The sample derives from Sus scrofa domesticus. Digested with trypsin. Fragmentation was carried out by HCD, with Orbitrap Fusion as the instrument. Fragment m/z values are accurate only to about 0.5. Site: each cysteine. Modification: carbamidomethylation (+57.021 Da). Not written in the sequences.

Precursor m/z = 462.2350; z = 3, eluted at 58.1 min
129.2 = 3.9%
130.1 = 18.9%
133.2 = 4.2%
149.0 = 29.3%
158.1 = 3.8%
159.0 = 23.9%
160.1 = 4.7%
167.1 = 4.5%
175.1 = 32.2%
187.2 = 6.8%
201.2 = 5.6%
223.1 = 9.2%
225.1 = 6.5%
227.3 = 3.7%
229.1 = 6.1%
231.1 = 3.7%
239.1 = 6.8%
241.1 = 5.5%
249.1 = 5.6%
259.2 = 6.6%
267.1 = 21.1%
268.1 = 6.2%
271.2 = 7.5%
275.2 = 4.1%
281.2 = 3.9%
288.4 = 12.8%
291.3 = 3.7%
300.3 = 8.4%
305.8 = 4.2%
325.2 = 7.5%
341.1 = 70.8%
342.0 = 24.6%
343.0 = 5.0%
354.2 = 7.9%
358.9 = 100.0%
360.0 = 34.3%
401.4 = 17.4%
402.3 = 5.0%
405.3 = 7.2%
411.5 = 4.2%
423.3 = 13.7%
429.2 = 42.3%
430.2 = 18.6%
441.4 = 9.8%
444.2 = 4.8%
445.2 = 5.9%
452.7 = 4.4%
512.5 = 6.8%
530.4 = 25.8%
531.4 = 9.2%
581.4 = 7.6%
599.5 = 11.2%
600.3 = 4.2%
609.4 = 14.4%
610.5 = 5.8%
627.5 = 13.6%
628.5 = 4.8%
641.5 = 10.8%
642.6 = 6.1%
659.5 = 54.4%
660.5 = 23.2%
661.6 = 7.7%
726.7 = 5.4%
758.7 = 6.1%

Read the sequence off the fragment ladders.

Taking the precursor at m/z 462.2350 with its charge of 3+, we get a neutral mass of 1383.683 Da.

For the y series, read from the C-terminus and start from water plus a proton (19.018):
y1 175.1: +156.1 = R
y2 288.4: +113.3 = L/I
y3 401.4: +113.0 = L/I
y4 530.4: +129.0 = E
y5 659.5: +129.1 = E
y6 758.7: +99.2 = V
End of the y ladder to MH+: 626.0 = a gap of unknown composition

b fragments, read from the N-terminus, starting with one proton (1.007):
b2 267.1: +266.1 = a gap, perhaps E + H
b3 354.2: +87.1 = S
b4 441.4: +87.2 = S
b5 627.5: +186.1 = W

Partial sequence: <266.1>SSWVEELLR. L = Leu or Ile.

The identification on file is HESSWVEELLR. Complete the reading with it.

266.1 Da is HE, whose residues add up to 266.102.
Calculated mass 1383.678 Da; observed 1383.683 Da.

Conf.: 99%
Fragment ions: 159.0: W immonium, 175.1: y1, 267.1: b2, 288.4: y2, 354.2: b3, 401.4: y3, 402.3: y3 iso1, 423.3: b4-H2O, 441.4: b4, 530.4: y4, 531.4: y4 iso1, 609.4: b5-H2O, 610.5: b5-H2O iso1, 627.5: b5, 628.5: b5 iso1, 659.5: y5, 660.5: y5 iso1, 758.7: y6